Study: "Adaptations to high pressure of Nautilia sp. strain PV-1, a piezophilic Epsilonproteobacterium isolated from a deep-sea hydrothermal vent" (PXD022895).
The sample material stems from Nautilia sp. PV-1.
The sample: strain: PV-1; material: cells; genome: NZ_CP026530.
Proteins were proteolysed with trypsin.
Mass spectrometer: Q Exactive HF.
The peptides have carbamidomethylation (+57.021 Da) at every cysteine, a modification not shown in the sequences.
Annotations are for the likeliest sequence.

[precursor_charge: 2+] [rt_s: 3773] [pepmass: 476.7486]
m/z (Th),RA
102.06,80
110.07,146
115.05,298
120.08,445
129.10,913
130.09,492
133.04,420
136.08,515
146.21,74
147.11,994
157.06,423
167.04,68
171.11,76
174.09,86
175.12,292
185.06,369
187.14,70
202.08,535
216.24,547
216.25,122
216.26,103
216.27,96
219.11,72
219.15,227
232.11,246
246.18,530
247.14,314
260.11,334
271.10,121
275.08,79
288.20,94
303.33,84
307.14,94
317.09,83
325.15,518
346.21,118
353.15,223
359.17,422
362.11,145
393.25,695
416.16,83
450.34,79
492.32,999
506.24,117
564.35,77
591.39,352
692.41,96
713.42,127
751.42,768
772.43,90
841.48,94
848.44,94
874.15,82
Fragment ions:
147.11: y1 +K
246.18: y2 +V
393.25: y3 +F
492.32: y4 +V
591.39: y5 +V
751.42: y6 +C
202.08: b2 +SN
362.11: b3 +C
129.10: y1-18
130.09: y1-17
848.44: y7-17
185.06: b2-17
174.09: a2
219.15: internal VF-28
232.11: internal CV-28
247.14: internal VF
260.11: internal CV
275.08: internal NC
346.21: internal VVF
359.17: internal CVV
506.24: internal CVVF
120.08: imm. F
133.04: imm. C(cam)
Best match: SNCVVFVK
Probability correct: 99%
Elemental formula: C42H69N11O12S
Monoisotopic mass: 951.4848 Da
Precursor mass error: -2.2 ppm
Bond coverage: 6 of 7
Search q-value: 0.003
Protein: Bifunctional purine biosynthesis protein PurH (purH, B9L973)
Protein positions: 404-411
Precursor neutral mass: 951.483 Da
Order taken from the database: S1-N2